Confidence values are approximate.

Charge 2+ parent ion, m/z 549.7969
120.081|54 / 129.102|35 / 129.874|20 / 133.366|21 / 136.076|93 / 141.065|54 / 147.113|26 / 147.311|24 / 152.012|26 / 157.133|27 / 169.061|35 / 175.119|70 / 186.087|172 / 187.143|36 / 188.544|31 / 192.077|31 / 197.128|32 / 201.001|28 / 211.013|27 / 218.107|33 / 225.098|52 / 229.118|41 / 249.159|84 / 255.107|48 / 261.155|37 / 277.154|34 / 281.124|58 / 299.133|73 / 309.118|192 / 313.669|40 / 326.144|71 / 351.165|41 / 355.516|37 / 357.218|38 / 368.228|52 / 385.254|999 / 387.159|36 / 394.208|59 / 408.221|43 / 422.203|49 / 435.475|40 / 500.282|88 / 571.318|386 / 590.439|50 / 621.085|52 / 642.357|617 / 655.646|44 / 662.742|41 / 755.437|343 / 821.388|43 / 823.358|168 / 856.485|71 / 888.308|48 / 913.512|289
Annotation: 175.119 -> y1 +R | 385.254 -> y3 +PI | 500.282 -> y4 +D | 571.318 -> y5 +A | 642.357 -> y6 +A | 755.437 -> y7 +L | 856.485 -> y8 +T | 913.512 -> y9 +G | 186.087 -> b2 +AN | 368.228 -> y3-NH3 | 277.154 -> y5-H2O^2+ | 169.061 -> b2-NH3 | 225.098 -> b3-H2O | 326.144 -> b4-H2O
Hits:
  ANGTLAADPIR - 99%
Modified residues: none | Error: -3.3 ppm | Bonds covered: 8 of 10 | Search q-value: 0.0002 | Residues the ladder does not order: A1-N2, P9-I10

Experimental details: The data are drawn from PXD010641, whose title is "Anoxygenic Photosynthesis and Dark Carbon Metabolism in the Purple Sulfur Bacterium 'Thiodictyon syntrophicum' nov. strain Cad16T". The sample was prepared from Candidatus Thiodictyon syntrophicum str. Cad16. The sample: strain: Cad16T; genome: GCA_002813775.1; material: cells from in situ dialysis bag culture; medium: autotrophic Pfennig's medium II; setting: Lake Cadagno chemocline, in situ. Digested with trypsin. Precursors were fragmented using HCD; instrument: Q Exactive.